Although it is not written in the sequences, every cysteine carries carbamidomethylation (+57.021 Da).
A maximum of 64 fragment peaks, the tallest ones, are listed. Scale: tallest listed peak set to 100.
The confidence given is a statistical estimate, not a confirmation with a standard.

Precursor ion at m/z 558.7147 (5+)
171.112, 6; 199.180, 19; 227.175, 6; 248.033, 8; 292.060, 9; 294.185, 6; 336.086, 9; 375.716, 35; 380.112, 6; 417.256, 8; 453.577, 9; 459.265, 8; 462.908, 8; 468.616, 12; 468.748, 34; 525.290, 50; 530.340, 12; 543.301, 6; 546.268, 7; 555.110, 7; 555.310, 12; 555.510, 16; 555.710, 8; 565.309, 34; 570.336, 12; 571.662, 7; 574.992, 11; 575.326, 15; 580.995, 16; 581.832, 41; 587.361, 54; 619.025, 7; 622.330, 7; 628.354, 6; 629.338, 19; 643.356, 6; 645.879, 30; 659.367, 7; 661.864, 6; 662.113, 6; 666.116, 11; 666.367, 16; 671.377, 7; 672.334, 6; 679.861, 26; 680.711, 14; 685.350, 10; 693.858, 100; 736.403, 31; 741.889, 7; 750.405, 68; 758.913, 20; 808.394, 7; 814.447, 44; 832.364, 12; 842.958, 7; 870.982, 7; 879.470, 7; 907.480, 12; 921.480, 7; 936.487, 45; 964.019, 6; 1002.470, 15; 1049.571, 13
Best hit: LLNTKLESVADLSSRIKSNNATVSTK, 0.60
Neutral mass: 2788.537 Da
Ions assigned:
199.180 a2
227.175 b2
525.290 y10^2
543.301 b15^3
555.110 precursor-H2O^5
555.310 precursor-NH3^5
555.510 precursor-NH3^5+i
555.710 precursor-NH3^5+2i
580.995 b16^3
581.832 y11^2
736.403 b14^2
814.447 b15^2
870.982 b16^2
921.480 y9
1049.571 y10

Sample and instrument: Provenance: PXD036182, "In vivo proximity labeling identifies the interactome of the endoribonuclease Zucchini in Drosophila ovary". Sample organism: Drosophila melanogaster. TurboID proximity labeling in Drosophila ovaries was used to map the proximal proteome of the piRNA biogenesis endoribonuclease Zucchini (Zuc). Biotinylated peptides from ovaries expressing Zuc-TurboID were compared with a control TurboID construct, here a nuclear export signal (NES) TurboID. Sample conditions: material: ovary; extract: streptavidin-enriched biotinylated peptides. The peptides result from digestion with trypsin. Mass spectrometer: Orbitrap Eclipse. Fragmentation method: HCD.